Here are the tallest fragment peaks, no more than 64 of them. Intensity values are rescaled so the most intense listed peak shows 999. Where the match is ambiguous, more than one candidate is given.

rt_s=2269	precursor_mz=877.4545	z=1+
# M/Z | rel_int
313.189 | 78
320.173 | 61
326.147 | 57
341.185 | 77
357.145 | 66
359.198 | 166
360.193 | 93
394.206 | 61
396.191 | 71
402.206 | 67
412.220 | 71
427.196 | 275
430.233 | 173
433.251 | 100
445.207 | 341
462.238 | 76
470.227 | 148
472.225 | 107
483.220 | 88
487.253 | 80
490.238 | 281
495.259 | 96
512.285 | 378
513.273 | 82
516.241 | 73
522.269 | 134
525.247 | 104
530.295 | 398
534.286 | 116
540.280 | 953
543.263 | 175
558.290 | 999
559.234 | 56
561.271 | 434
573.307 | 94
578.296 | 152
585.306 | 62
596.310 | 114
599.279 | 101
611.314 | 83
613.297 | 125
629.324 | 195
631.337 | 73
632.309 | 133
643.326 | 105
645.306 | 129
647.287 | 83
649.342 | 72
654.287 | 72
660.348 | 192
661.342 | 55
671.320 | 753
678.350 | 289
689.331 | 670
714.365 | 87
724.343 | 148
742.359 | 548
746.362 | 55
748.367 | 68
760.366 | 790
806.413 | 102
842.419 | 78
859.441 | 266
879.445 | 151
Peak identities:
ion	m/z
y4	433.251
y5	534.286
y7	678.350
y8	806.413
b5	445.207
b6	558.290
b7	689.331
b8	760.366
y6-H2O	573.307
y7-H2O	660.348
b4-H2O	326.147
b5-H2O	427.196
b6-H2O	540.280
b7-H2O	671.320
b8-H2O	742.359
a6	530.295
a7	661.342
parent-H2O	859.441
SGTI internal	359.198
Leading candidate: AQSGTIMAV [near certain]
Mods: none; Chemical formula: C36H64N10O13S; Calculated mass: 876.4375 Da; Precursor mass error: +11.1 ppm; Bond coverage: 7 of 8; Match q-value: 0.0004; Source protein: Dual specificity mitogen-activated protein kinase kinase 3 (MAP2K3, P46734); Protein's organism: Homo sapiens; Neutral mass: 876.447 Da; Residues the ladder does not order: S3-G4

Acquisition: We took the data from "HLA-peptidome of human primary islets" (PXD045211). Origin (species): Homo sapiens. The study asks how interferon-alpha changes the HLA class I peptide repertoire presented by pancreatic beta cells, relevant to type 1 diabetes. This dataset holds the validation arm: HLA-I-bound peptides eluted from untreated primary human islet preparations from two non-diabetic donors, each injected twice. The peptides under study were measured in the absence of a protease digestion step. The instrument in this experiment was timsTOF SCP.